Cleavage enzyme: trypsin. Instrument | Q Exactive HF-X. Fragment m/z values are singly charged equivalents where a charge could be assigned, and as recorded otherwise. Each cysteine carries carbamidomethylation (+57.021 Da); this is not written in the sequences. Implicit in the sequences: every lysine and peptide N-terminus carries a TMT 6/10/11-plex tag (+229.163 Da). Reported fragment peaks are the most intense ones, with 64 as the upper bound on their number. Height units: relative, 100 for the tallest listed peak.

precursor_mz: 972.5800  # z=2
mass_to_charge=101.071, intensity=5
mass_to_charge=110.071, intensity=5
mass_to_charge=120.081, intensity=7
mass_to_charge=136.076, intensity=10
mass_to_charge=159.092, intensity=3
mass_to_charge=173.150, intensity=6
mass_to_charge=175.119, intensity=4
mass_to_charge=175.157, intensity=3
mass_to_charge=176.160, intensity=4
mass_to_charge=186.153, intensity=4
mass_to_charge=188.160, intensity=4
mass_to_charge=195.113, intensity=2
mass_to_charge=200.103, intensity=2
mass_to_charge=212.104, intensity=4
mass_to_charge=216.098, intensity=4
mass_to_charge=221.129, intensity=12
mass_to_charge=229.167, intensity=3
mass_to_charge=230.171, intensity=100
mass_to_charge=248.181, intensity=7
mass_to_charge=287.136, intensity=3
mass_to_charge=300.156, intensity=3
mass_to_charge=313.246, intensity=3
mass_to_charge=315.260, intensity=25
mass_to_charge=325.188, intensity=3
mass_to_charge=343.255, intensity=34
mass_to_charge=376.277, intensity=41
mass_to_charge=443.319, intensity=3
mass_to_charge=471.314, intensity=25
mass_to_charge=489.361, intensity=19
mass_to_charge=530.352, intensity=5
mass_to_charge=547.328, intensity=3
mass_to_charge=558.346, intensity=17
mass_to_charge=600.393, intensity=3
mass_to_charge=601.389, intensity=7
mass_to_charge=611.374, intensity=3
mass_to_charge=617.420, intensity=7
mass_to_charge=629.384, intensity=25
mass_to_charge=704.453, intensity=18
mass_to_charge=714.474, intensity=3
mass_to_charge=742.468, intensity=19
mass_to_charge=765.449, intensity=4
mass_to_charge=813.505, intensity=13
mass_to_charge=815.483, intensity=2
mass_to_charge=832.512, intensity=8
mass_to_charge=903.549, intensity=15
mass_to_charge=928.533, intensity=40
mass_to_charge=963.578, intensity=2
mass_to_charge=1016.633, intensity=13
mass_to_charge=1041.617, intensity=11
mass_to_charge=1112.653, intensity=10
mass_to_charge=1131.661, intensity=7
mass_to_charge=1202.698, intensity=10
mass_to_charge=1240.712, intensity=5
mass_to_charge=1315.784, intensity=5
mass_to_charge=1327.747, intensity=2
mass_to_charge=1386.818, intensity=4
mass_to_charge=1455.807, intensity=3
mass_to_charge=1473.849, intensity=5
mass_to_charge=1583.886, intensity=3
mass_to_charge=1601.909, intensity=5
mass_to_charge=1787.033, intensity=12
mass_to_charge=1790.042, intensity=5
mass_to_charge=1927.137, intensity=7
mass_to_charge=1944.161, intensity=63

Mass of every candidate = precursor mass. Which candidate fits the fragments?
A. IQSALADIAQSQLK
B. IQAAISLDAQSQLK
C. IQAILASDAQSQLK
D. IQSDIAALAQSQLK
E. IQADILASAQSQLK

IQSALADIAQSQLK, choice A. Matched b and y ions stand at 25 for A, 17 for B, 15 for C, 19 for D and 15 for E.

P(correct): 99%
Interpreted peaks: 101.071 imm(Q), 200.103 internal AQ, 216.098 internal QS, 230.171 cleaved tag, 287.136 internal QSA, 300.156 internal LAD, 315.260 a1, 343.255 b1, 376.277 y1, 443.319 a2, 471.314 b2, 489.361 y2, 530.352 a3, 558.346 b3, 600.393 y3-17, 601.389 a4, 611.374 b4-18, 617.420 y3, 629.384 b4, 704.453 y4, 714.474 a5, 742.468 b5, 813.505 b6, 815.483 y5-17, 832.512 y5, 903.549 y6, 928.533 b7, 963.578 precursor-18(2+), 1016.633 y7, 1041.617 b8, 1112.653 b9, 1131.661 y8, 1202.698 y9, 1240.712 b10, 1315.784 y10, 1327.747 b11, 1386.818 y11, 1455.807 b12, 1473.849 y12, 1601.909 y13, 1944.161 precursor